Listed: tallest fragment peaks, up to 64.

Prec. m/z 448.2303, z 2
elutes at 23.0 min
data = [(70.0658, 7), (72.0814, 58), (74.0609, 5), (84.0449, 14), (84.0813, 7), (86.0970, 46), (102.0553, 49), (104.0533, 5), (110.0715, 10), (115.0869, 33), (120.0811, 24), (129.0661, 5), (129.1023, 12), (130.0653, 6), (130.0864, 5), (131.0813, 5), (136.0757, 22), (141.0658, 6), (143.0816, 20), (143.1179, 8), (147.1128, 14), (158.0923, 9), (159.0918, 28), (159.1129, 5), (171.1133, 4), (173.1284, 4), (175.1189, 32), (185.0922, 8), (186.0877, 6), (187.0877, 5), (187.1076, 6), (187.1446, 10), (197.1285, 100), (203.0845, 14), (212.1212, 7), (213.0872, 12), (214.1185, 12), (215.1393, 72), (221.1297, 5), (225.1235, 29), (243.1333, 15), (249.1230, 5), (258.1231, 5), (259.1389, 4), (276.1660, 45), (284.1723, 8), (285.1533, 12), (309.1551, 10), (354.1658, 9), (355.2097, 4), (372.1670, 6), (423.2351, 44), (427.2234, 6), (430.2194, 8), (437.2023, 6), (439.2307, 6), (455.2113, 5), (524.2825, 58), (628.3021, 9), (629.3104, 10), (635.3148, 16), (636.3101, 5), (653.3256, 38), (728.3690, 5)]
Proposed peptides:
#1 ELETFTR | 99%
Modified residues: none
Elemental formula: C39H62N10O14
Calculated monoisotopic mass: 894.4447 Da
Backbone bonds with an ion: 5 of 6
From protein: Uncharacterized protein (PSYICH_LOCUS14928, A0A9P0GMS7)
Species: Psylliodes chrysocephalus
Annotation: 175.1189 y1+, 276.1660 y2+, 423.2351 y3+, 524.2825 y4+, 653.3256 y5+, 243.1333 b2+, 158.0923 y1-NH3+, 259.1389 y2-NH3+, 635.3148 y5-H2O+, 225.1235 b2-H2O+, 354.1658 b3-H2O+, 455.2113 b4-H2O+, 102.0553 a1+, 215.1393 a2+, 221.1297 int(TF-CO), 249.1230 int(TF), 74.0609 immonium T, 84.0449 immonium E-H2O, 86.0970 immonium L/I, 120.0811 immonium F

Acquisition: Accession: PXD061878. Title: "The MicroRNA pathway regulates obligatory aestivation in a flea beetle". This one is from Psylliodes chrysocephalus. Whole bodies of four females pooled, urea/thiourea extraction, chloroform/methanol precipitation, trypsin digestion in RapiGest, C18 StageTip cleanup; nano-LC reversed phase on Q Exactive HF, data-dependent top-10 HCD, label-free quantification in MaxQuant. The sample: material: whole body, adult females (pool of 4). The protease here was trypsin. Precursor fragmentation: HCD.